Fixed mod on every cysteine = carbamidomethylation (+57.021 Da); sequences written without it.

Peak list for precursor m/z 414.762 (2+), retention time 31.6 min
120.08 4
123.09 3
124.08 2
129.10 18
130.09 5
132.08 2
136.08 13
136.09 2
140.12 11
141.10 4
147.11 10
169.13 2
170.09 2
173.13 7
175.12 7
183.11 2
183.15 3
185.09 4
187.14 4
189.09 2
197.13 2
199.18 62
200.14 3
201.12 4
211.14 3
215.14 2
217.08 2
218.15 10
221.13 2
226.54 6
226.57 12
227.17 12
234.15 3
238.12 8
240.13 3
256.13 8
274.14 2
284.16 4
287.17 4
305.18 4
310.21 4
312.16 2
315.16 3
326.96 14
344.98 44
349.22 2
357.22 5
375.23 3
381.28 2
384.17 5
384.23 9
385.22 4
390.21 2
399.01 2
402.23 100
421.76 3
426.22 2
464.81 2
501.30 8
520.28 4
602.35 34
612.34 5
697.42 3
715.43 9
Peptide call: LLTVPSAK
Probability correct: 0.99
Molecular formula: C38H69N9O11 | Calculated mass: 827.5117 Da | Intensity explained: 63% | Cleavages seen: 7 of 7 | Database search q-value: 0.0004 | Neutral mass: 827.509 Da | Residues whose order the peaks leave open: none
Annotation:
y4 402.23
a2 199.18
y6 602.35
y1-H2O 129.10
b2 227.17
y2 218.15
y1 147.11
y7 715.43
y4-H2O 384.23
y5 501.30
int PSA-H2O 238.12
int PSA 256.13
y1-NH3 130.09
int PS 185.09
y3-H2O 287.17
y3 305.18
int LT-CO 187.14
y2-NH3 201.12
int VPS 284.16
b3-H2O 310.21
y7-H2O 697.42
y2-H2O 200.14
int VP 197.13
int LT 215.14
int VP-CO 169.13
y7-H2O^2 349.22

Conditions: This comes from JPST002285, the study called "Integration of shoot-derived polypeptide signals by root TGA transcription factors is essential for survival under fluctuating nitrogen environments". Source organism: Arabidopsis thaliana. Protein digestion was performed with trypsin. Precursors were fragmented using HCD; instrument: Orbitrap Exploris 480.